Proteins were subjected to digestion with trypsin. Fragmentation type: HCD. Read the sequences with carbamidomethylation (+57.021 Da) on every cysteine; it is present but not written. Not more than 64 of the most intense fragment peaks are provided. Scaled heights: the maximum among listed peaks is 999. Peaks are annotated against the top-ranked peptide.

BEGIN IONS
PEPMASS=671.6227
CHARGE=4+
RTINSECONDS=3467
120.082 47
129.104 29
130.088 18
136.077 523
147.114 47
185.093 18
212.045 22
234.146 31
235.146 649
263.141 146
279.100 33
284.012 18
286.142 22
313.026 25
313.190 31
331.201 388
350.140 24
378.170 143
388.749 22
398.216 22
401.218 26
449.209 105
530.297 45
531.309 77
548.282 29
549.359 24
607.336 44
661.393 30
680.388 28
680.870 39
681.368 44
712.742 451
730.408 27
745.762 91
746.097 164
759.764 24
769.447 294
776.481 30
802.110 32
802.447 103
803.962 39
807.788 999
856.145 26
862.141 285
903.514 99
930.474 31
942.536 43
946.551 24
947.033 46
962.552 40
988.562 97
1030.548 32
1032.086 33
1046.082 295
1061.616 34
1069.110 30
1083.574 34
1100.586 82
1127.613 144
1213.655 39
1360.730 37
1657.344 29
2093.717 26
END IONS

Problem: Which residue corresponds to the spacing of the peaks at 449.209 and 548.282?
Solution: The interval measures 99.073 and matches valine (V), residue mass 99.068.

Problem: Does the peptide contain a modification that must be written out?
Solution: None.

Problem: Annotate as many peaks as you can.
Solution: {"120.082": "imm(F)", "129.104": "y1-H2O", "130.088": "y1-NH3", "136.077": "imm(Y)", "147.114": "y1", "185.093": "int PS", "234.146": "y2", "235.146": "a2", "263.141": "b2", "279.100": "int YD", "286.142": "int DAV", "313.190": "y3-H2O", "331.201": "y3", "350.140": "int YDA", "378.170": "b3", "401.218": "b7++", "449.209": "b4", "530.297": "y5", "548.282": "b5", "549.359": "int PRPVV", "607.336": "y11++", "680.388": "b18+++", "680.870": "y12++", "681.368": "y12++ isotope", "712.742": "y19+++", "730.408": "y13++", "745.762": "y20+++", "746.097": "y20+++ isotope", "769.447": "y21+++", "807.788": "y22+++", "862.141": "y23+++", "930.474": "y8", "1100.586": "y10", "1213.655": "y11", "1360.730": "y12"}

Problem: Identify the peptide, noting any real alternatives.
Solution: VYDAVPRPVVQVFIAVERDAQPSK
Confidence in the match: secure
Also possible: n/a

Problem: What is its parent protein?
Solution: SLAM family member 8 (SLAMF8, Q9P0V8), residues 121 to 144.